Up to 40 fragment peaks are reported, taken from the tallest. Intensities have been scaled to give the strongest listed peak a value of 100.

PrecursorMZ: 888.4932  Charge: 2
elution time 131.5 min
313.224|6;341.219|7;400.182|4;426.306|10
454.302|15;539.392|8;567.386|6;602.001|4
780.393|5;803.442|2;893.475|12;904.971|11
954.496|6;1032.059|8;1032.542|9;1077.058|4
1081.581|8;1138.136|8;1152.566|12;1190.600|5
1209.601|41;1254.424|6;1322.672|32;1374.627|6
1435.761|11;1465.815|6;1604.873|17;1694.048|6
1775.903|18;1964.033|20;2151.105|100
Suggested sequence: GLGLLLGC[+57.0215]VLQTEFAGK
Reliability: high
Modified residues: carbamidomethylation on C8; Monoisotopic mass: 1774.9651 Da; Mass error: +3.8 ppm; Matched intensity: 40%; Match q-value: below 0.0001; Precursor neutral mass: 1774.972 Da; Order not fixed by the main ion series: G1-L2, G3-L4, C8-V9, Q11-K17
What each peak is: 1209.60: y11; 1322.67: y12; 454.30: b5; 893.48: y8; 1152.57: y10; 1435.76: y13; 426.31: a5; 539.39: a6; 341.22: b4; 313.22: a4; 567.39: b6; 780.39: y7; 803.44: y15²⁺

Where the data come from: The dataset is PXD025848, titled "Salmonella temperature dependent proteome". This sample is of Salmonella enterica subsp. enterica serovar Typhimurium str. 14028S origin. The study examines how Salmonella Typhimurium adapts its proteome to growth outside the host, combining nutrient-rich (LB) or minimal (PCN) medium with growth temperatures from 8 °C to 37 °C. Whole-cell lysates of wild-type cultures at late-log phase were analysed by label-free quantification, with three biological replicates per condition. Each lower temperature was compared with 37 °C in the same medium. Sample conditions: strain: 14028s (NCTC 12023); genotype: wild type; material: whole cell lysate; treatment: growth temperature 20 °C; medium: LB medium. Proteins were proteolysed with trypsin. Measurements were performed with Q Exactive as the instrument.